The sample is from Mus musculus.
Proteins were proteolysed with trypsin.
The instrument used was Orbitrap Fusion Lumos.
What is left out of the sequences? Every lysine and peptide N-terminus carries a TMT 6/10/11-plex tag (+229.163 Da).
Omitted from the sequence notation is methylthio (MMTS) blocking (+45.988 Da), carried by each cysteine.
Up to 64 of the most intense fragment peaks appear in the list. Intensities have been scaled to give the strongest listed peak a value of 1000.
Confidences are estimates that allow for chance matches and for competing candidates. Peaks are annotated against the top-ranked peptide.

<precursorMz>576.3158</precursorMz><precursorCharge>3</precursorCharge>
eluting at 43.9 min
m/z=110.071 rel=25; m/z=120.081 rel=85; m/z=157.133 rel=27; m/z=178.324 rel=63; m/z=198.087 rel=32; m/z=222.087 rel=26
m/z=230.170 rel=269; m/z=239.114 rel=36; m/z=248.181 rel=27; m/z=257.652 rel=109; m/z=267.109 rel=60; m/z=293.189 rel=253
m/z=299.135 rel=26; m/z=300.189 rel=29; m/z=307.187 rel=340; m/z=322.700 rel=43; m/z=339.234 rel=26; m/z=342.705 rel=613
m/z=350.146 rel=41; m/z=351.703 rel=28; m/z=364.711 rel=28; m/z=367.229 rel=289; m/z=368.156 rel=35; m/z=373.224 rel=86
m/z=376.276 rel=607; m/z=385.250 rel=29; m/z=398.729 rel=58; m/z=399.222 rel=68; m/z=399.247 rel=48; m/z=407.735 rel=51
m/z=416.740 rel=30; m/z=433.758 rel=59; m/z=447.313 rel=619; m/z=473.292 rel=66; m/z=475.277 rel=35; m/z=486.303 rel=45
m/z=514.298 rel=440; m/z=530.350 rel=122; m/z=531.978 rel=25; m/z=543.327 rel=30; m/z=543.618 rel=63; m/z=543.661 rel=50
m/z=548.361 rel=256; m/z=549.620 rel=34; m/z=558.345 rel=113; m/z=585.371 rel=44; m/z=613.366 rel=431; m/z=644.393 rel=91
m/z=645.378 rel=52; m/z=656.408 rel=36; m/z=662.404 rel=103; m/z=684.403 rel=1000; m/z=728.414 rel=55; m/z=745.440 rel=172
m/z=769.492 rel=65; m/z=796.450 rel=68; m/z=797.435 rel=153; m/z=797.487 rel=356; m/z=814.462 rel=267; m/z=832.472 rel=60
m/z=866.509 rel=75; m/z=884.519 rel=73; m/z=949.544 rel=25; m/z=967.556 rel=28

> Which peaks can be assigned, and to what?
m/z 376.276: y1
m/z 447.313: y2
m/z 548.361: y3
m/z 662.404: y4
m/z 367.229: b1
m/z 514.298: b2
m/z 257.652: b2^2
m/z 613.366: b3
m/z 307.187: b3^2
m/z 684.403: b4
m/z 342.705: b4^2
m/z 797.487: b5
m/z 399.247: b5^2
m/z 884.519: b6
m/z 530.350: y3-18
m/z 644.393: y4-18
m/z 645.378: y4-17
m/z 322.700: y4-18^2
m/z 745.440: y5-98
m/z 373.224: y5-98^2
m/z 832.472: y6-98
m/z 416.740: y6-98^2
m/z 866.509: b6-18
m/z 433.758: b6-18^2
m/z 967.556: b7-98
m/z 339.234: a1
m/z 486.303: a2
m/z 585.371: a3
m/z 656.408: a4
m/z 769.492: a5
m/z 543.661: precursor-98^3
m/z 110.071: imm. H
m/z 120.081: imm. F
m/z 230.170: intact tag

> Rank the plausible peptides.
  HFVALST[Phospho]NTAK - fairly high

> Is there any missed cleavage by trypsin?
No site was missed.